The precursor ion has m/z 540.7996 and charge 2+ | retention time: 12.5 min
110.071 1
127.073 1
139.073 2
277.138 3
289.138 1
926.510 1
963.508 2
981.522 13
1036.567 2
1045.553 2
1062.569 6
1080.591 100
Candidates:
  HSTPVRREV (confidence 60%)
Precursor neutral mass: 1079.585 Da
What each peak is:
  110.071 H immonium
  926.510 y8-NH3
  963.508 b8
  1080.591 precursor

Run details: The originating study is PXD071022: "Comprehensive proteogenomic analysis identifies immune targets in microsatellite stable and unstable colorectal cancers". Sample organism: Homo sapiens. Conditions of this sample: material: primary tumor tissue (colon); clinical group: colorectal adenocarcinoma; extract: HLA class I peptides (W6/32 immunoprecipitation). Enzyme field: none; sample not digested. The mass spectrometer was Orbitrap Ascend.